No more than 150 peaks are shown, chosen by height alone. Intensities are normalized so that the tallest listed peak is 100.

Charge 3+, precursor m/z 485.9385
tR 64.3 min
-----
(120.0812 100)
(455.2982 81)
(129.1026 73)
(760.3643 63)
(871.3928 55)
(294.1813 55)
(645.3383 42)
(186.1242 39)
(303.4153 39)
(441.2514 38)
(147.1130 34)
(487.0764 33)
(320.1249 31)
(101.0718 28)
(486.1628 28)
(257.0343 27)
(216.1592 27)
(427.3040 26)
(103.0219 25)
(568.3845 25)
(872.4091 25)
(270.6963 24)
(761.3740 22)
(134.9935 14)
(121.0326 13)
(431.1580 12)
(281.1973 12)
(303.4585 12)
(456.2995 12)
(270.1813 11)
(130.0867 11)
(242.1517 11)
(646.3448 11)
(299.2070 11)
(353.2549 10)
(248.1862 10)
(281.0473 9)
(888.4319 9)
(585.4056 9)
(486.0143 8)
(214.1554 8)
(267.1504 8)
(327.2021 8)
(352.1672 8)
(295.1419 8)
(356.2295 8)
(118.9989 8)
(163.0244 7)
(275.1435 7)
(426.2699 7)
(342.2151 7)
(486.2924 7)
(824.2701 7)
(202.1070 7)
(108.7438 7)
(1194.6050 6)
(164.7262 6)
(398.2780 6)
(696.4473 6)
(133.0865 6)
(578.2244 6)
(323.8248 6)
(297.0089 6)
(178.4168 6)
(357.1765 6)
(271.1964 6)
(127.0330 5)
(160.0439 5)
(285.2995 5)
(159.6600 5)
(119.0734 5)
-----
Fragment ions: 147.1130 = y1 +K | 294.1813 = y2 +F | 441.2514 = y3 +F | 645.3383 = y5 +GF | 760.3643 = y6 +D | 888.4319 = y7 +Q | 186.1242 = b2 +GK | 299.2070 = b3 +L | 356.2295 = b4 +G | 455.2982 = b5 +V | 568.3845 = b6 +L | 696.4473 = b7 +Q | 129.1026 = y1-H2O | 130.0867 = y1-NH3 | 871.3928 = y7-NH3 | 281.1973 = b3-H2O | 427.3040 = a5 | 214.1554 = internal LQ-CO | 242.1517 = internal LQ | 267.1504 = internal FF-CO | 270.1813 = internal LGV | 295.1419 = internal FF | 320.1249 = internal DGF | 352.1672 = internal GFF | 357.1765 = internal LQD | 398.2780 = internal KLGV | 101.0718 = imm(Q) | 120.0812 = imm(F) | 456.2995 = b5 M+1 | 646.3448 = y5 M+1 | 761.3740 = y6 M+1
Proposed sequence: GKLGVLQDGFFFK
Assignment confidence: 0.99
Alternatives: none in contention
Elemental formula: C71H106N16O17
Theoretical neutral mass: 1454.7922 Da
Mass error: +1.0 ppm
Explained intensity: 65%
Bonds covered: 10 of 12
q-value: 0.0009
Source protein: Exosome complex component RRP40 (Dvir\GJ22758, B4LVK2)
Residues: 143-155
Neutral mass: 1454.794 Da
Stretches of unproven order: G1-K2, G9-F10

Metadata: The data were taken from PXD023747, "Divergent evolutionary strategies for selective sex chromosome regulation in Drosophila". Sample: Drosophila virilis. Sample conditions: treatment: FLAG-only control pull-down; extract: anti-FLAG affinity purification, on-bead tryptic digest. Protease: trypsin. Tandem mass spectra were obtained on Q Exactive HF by means of HCD fragmentation.